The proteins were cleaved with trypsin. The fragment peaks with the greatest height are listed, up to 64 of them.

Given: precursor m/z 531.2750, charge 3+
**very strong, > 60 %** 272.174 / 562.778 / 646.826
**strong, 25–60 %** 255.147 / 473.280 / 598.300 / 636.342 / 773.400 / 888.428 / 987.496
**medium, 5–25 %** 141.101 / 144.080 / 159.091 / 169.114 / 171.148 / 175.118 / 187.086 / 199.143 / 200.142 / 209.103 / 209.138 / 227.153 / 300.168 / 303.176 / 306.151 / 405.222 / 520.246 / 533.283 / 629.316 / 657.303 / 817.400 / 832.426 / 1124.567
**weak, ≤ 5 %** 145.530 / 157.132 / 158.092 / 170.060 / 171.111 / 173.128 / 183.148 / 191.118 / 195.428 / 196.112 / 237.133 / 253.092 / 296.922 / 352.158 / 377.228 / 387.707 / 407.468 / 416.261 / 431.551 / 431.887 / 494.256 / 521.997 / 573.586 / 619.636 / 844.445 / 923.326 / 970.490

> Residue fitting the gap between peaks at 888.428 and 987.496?
That is a gap of 99.068, so it matches valine (V) (residue mass 99.068).

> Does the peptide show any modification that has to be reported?
No modifications to list.

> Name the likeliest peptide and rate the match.
WIPAHVDHYGLGAR
Probability correct: 99%

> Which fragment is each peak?
y1-NH3 at 158.092, immonium W at 159.091, int GL at 171.111, y1 at 175.118, int AH at 209.103, int HV-CO at 209.138, int HV at 237.133, int DH at 253.092, a2 at 272.174, b2 at 300.168, y3 at 303.176, int HVD at 352.158, int PAHV at 405.222, y4 at 416.261, y12+++ at 431.551, y12+++ iso1 at 431.887, y5 at 473.280, y9++ at 494.256, int PAHVD at 520.246, y10++ at 562.778, y11++ at 598.300, y6 at 636.342, y12++ at 646.826, int PAHVDH at 657.303, y7 at 773.400, y8 at 888.428, y9 at 987.496